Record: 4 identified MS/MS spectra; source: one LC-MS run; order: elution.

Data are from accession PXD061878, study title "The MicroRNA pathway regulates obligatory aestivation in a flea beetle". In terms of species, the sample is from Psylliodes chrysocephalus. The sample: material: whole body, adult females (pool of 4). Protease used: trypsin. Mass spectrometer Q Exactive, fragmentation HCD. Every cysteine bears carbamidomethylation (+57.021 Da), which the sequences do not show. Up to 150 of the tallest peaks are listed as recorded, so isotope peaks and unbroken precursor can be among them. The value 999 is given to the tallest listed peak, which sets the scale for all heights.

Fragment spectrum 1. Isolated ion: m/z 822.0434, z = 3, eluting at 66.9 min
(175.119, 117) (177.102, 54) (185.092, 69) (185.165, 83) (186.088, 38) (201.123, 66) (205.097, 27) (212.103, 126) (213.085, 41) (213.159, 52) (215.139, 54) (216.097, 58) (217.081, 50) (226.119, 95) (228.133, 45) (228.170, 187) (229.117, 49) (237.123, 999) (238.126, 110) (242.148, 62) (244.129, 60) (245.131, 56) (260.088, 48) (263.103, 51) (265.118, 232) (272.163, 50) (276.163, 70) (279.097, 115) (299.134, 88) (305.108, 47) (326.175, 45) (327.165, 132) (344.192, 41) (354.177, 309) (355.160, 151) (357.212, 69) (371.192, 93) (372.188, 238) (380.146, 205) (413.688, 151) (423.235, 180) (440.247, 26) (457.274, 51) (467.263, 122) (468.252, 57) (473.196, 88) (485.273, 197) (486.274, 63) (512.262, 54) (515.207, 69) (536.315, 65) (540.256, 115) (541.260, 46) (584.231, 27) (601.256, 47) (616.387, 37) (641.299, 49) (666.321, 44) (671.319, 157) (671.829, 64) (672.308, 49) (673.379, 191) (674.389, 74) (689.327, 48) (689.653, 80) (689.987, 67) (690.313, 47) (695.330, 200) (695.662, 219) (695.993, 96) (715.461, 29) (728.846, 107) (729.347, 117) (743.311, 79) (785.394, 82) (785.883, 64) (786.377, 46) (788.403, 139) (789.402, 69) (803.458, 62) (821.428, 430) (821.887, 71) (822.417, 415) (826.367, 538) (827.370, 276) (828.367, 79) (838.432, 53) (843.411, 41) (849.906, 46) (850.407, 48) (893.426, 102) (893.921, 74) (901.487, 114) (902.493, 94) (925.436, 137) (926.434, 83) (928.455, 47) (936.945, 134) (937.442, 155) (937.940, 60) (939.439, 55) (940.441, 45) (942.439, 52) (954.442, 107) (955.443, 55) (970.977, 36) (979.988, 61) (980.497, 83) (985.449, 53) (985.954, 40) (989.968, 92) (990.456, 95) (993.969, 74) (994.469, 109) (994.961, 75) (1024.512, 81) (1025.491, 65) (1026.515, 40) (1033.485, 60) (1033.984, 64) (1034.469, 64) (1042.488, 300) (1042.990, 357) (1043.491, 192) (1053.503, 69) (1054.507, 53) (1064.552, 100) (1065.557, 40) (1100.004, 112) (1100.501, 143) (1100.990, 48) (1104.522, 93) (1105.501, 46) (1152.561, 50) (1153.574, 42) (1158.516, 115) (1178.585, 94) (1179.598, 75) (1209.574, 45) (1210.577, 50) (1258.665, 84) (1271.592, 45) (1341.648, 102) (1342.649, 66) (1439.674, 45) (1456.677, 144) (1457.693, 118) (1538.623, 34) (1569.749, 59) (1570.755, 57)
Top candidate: TYDPNSSEIDYNYLDHIFTR selected as M+1, 0.99
Intensity explained: 42% | Cleavages seen: 18 of 19 | From protein: alpha-glucosidase (PSYICH_LOCUS1132, A0A9P0G5P4) | Organism: Psylliodes chrysocephalus
What each peak is: 175.12 [y1] | 276.16 [y2] | 423.24 [y3] | 536.32 [y4] | 673.38 [y5] | 788.40 [y6] | 901.49 [y7] | 1064.55 [y8] | 1178.59 [y9] | 1341.65 [y10] | 1456.68 [y11] | 728.85 [y11++] | 1569.75 [y12] | 785.39 [y12++] | 849.91 [y13++] | 893.43 [y14++] | 936.95 [y15++] | 993.97 [y16++] | 1042.49 [y17++] | 695.33 [y17+++] | 1100.00 [y18++] | 265.12 [b2] | 380.15 [b3] | 1439.67 [y11-NH3] | 985.45 [y16-NH3++] | 1033.49 [y17-H2O++] | 237.12 [a2] | 299.13 [internal-PNS] | 515.21 [internal-PNSSE] | 238.13 [a2 13C] | 695.66 [y17+++ 13C] | 695.99 [y17+++ 13C2] | 729.35 [y11++ 13C] | 789.40 [y6 13C] | 850.41 [y13++ 13C] | 893.92 [y14++ 13C] | 902.49 [y7 13C] | 937.44 [y15++ 13C] | 937.94 [y15++ 13C2] | 985.95 [y16-NH3++ 13C] | 994.47 [y16++ 13C] | 1033.98 [y17-H2O++ 13C] | 1042.99 [y17++ 13C] | 1043.49 [y17++ 13C2] | 1065.56 [y8 13C] | 1100.50 [y18++ 13C] | 1179.60 [y9 13C] | 1342.65 [y10 13C] | 1570.76 [y12 13C]

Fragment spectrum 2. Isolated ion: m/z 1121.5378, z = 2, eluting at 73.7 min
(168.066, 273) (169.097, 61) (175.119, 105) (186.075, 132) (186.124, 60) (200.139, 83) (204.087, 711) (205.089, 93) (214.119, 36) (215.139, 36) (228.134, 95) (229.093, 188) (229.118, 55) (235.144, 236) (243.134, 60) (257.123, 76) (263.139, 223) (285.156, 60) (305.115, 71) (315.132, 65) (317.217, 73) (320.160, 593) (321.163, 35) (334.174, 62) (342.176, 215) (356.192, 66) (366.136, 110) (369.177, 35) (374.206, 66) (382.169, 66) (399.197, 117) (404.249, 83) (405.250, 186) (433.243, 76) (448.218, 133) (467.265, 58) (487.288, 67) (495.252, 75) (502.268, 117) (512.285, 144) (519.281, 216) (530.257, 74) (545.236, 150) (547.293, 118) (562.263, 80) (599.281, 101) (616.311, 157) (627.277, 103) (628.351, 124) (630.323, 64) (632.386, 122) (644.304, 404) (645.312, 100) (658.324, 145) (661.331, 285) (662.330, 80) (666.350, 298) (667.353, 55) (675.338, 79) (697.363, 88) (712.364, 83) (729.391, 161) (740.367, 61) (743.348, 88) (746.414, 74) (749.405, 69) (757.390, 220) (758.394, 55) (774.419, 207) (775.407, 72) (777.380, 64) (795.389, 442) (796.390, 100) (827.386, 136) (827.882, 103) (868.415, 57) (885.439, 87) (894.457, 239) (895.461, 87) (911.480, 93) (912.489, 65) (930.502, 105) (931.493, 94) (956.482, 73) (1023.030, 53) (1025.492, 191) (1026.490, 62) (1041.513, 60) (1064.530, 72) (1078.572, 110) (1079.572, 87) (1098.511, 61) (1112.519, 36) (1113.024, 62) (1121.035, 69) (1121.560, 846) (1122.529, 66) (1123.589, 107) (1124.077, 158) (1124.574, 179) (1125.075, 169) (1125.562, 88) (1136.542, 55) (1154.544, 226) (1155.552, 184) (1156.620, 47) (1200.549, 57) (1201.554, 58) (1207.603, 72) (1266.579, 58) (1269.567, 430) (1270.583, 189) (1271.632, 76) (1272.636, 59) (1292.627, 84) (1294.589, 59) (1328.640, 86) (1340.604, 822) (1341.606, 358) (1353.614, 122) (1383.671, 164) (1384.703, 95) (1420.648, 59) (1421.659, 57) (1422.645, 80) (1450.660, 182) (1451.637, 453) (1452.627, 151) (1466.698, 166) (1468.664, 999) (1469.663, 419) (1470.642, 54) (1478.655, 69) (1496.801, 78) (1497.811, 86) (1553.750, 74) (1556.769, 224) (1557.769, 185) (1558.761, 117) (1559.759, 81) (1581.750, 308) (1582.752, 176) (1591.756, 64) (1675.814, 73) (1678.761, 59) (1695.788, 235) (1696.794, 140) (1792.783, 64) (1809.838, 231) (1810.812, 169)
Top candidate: VYGLNNIQADEMVEFS(fo)SGLK, 0.85; alternatively something else, 0.15
Mass error: -0.6 ppm | Intensity explained: 54% | Cleavages seen: 16 of 19 | From protein: ATP synthase subunit alpha (PSYICH_LOCUS15136, A0A9P0DC57) | Organism: Psylliodes chrysocephalus
What each peak is: 317.22 [y3] | 404.25 [y4] | 519.28 [y5] | 666.35 [y6] | 795.39 [y7] | 894.46 [y8] | 1025.49 [y9] | 1154.54 [y10] | 1269.57 [y11] | 1340.60 [y12] | 1468.66 [y13] | 1581.75 [y14] | 1695.79 [y15] | 1809.84 [y16] | 263.14 [b2] | 320.16 [b3] | 433.24 [b4] | 547.29 [b5] | 661.33 [b6] | 774.42 [b7] | 777.38 [y7-H2O] | 1136.54 [y10-H2O] | 1450.66 [y13-H2O] | 1451.64 [y13-NH3] | 1678.76 [y15-NH3] | 1792.78 [y16-NH3] | 530.26 [b5-NH3] | 644.30 [b6-NH3] | 757.39 [b7-NH3] | 885.44 [b8-NH3] | 956.48 [b9-NH3] | 1200.55 [b11-NH3] | 235.14 [a2] | 405.25 [a4] | 1112.52 [parent-H2O++] | 1113.02 [parent-NH3++] | 200.14 [internal-LN-CO] | 228.13 [internal-LN] | 229.09 [internal-NN] | 229.12 [internal-VE] | 285.16 [internal-GLN] | 315.13 [internal-QAD] | 334.17 [internal-YGL] | 342.18 [internal-LNN] | 356.19 [internal-NIQ] | 399.20 [internal-GLNN] | 448.22 [internal-YGLN] | 321.16 [b3 13C] | 645.31 [b6-NH3 13C] | 662.33 [b6 13C] | 667.35 [y6 13C] | 758.39 [b7-NH3 13C] | 796.39 [y7 13C] | 895.46 [y8 13C] | 1026.49 [y9 13C] | 1155.55 [y10 13C] | 1201.55 [b11-NH3 13C] | 1341.61 [y12 13C] | 1469.66 [y13 13C] | 1582.75 [y14 13C] | 1696.79 [y15 13C]

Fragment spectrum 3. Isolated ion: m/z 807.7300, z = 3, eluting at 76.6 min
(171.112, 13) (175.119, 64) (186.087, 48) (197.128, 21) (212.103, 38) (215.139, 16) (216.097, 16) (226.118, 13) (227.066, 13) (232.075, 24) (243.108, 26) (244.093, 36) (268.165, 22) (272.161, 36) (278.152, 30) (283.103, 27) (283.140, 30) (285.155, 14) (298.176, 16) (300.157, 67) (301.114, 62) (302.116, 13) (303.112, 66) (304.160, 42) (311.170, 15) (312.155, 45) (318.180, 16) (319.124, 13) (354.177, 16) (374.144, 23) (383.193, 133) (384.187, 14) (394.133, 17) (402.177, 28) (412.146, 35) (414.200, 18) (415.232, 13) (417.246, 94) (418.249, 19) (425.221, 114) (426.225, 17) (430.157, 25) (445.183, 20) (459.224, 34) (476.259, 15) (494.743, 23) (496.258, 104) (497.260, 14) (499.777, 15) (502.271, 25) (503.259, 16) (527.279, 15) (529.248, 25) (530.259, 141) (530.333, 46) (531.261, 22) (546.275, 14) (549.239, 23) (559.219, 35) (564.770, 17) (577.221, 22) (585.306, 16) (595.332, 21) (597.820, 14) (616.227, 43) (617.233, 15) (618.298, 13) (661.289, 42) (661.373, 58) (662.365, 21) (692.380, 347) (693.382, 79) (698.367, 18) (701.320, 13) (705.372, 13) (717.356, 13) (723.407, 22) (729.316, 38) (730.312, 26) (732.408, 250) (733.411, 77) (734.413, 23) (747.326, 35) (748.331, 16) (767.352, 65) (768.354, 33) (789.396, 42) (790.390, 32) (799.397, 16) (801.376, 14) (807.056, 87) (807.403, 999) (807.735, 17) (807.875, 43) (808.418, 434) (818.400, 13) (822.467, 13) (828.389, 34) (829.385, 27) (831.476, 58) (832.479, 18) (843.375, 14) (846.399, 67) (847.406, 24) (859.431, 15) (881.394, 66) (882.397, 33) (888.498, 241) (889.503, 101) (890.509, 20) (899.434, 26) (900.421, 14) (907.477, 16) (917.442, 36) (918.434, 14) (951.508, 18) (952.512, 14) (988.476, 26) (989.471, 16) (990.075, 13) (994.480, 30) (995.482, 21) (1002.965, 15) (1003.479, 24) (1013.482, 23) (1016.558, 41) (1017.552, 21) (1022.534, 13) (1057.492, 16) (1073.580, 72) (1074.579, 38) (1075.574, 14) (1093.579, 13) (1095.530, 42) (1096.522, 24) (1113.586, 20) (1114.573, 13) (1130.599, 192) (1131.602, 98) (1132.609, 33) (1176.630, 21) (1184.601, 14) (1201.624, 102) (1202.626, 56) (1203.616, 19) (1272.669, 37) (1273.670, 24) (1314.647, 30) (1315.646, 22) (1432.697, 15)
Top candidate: EDGQFGLVAACAAGGQGVAMILER selected as M+1, 0.99
Intensity explained: 38% | Cleavages seen: 19 of 23 | From protein: acetyl-CoA C-acyltransferase (PSYICH_LOCUS14316, A0A9P0DD85) | Organism: Psylliodes chrysocephalus
What each peak is: 175.12 [y1] | 304.16 [y2] | 417.25 [y3] | 530.33 [y4] | 661.37 [y5] | 732.41 [y6] | 831.48 [y7] | 888.50 [y8] | 1016.56 [y9] | 1073.58 [y10] | 1130.60 [y11] | 1201.62 [y12] | 1272.67 [y13] | 1432.70 [y14] | 430.16 [b4] | 577.22 [b5] | 747.33 [b7] | 846.40 [b8] | 917.44 [b9] | 988.48 [b10] | 499.78 [y9-H2O++] | 1113.59 [y11-NH3] | 1184.60 [y12-NH3] | 227.07 [b2-H2O] | 412.15 [b4-H2O] | 559.22 [b5-H2O] | 729.32 [b7-H2O] | 828.39 [b8-H2O] | 899.43 [b9-H2O] | 900.42 [b9-NH3] | 818.40 [a8] | 171.11 [internal-GL] | 186.09 [internal-GQ] | 232.08 [internal-AC] | 243.11 [internal-GGQ] | 285.16 [internal-QGV] | 301.11 [internal-DGQ] | 303.11 [internal-AAC] | 318.18 [internal-FGL] | 302.12 [internal-DGQ 13C] | 418.25 [y3 13C] | 733.41 [y6 13C] | 734.41 [y6 13C2] | 748.33 [b7 13C] | 829.39 [b8-H2O 13C] | 832.48 [y7 13C] | 847.41 [b8 13C] | 889.50 [y8 13C] | 890.51 [y8 13C2] | 989.47 [b10 13C] | 1074.58 [y10 13C] | 1075.57 [y10 13C2] | 1131.60 [y11 13C] | 1132.61 [y11 13C2] | 1202.63 [y12 13C] | 1273.67 [y13 13C]

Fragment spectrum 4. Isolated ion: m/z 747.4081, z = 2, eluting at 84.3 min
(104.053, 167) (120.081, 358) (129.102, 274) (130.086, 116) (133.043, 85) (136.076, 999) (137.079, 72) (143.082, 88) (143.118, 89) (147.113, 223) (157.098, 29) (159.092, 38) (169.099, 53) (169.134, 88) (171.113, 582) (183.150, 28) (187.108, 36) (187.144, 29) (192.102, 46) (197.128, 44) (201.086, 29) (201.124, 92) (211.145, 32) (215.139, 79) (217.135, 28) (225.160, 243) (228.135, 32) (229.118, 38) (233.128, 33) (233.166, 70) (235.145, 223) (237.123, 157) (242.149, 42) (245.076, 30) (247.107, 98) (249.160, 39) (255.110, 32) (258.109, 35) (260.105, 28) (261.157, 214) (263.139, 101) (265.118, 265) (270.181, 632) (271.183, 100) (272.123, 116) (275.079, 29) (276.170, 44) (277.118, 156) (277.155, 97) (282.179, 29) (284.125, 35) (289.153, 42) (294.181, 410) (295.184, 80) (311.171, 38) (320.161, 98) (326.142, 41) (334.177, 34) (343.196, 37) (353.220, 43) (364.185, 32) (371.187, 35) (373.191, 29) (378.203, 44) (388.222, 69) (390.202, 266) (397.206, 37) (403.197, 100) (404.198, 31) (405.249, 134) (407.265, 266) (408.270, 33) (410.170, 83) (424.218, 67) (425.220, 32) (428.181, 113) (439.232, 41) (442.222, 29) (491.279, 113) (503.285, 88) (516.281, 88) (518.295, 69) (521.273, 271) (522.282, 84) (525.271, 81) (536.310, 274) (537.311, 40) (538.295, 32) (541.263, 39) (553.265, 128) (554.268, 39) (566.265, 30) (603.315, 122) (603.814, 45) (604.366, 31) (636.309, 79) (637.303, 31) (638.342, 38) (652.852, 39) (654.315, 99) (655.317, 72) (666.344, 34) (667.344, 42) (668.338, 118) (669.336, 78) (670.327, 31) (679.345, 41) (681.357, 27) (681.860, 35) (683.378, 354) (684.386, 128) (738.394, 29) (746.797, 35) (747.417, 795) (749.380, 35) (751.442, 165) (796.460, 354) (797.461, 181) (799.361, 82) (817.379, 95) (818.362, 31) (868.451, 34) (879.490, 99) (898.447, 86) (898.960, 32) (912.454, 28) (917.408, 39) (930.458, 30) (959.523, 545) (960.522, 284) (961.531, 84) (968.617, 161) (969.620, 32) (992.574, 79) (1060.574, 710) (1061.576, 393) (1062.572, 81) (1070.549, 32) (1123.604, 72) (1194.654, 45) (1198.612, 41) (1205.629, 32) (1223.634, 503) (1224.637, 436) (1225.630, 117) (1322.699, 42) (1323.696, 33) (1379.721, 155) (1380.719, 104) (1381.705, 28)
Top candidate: LGVYTYLFEIFK selected as M+1, 0.99
Intensity explained: 66% | Cleavages seen: 11 of 11 | From protein: Mitochondrial 2-oxoglutarate/malate carrier protein (PSYICH_LOCUS2028, A0A9P0CAR4) | Organism: Psylliodes chrysocephalus
What each peak is: 147.11 [y1] | 294.18 [y2] | 407.27 [y3] | 536.31 [y4] | 683.38 [y5] | 796.46 [y6] | 959.52 [y7] | 1060.57 [y8] | 1223.63 [y9] | 1322.70 [y10] | 1379.72 [y11] | 171.11 [b2] | 270.18 [b3] | 129.10 [y1-H2O] | 130.09 [y1-NH3] | 276.17 [y2-H2O] | 277.16 [y2-NH3] | 518.30 [y4-H2O] | 666.34 [y5-NH3] | 1205.63 [y9-H2O] | 603.32 [y9-H2O++] | 652.85 [y10-H2O++] | 681.36 [y11-H2O++] | 516.28 [b5-H2O] | 679.35 [b6-H2O] | 143.12 [a2] | 738.39 [parent-NH3++] | 157.10 [internal-GV] | 235.15 [internal-VY-CO] | 237.12 [internal-YT-CO] | 247.11 [internal-YT-H2O] | 263.14 [internal-VY] | 265.12 [internal-YT] | 277.12 [internal-FE] | 320.16 [internal-GVY] | 364.19 [internal-VYT] | 378.20 [internal-TYL] | 390.20 [internal-LFE] | 410.17 [internal-YTY-H2O] | 428.18 [internal-YTY] | 503.29 [internal-LFEI] | 525.27 [internal-TYLF] | 541.26 [internal-YTYL] | 553.27 [internal-YLFE] | 120.08 [Imm-F] | 136.08 [Imm-Y] | 137.08 [Imm-Y 13C] | 271.18 [b3 13C] | 295.18 [y2 13C] | 408.27 [y3 13C] | 537.31 [y4 13C] | 554.27 [internal-YLFE 13C] | 603.81 [y9-H2O++ 13C] | 667.34 [y5-NH3 13C] | 681.86 [y11-H2O++ 13C] | 684.39 [y5 13C] | 797.46 [y6 13C] | 960.52 [y7 13C] | 961.53 [y7 13C2] | 1061.58 [y8 13C] | 1062.57 [y8 13C2] | 1224.64 [y9 13C] | 1225.63 [y9 13C2] | 1323.70 [y10 13C] | 1380.72 [y11 13C]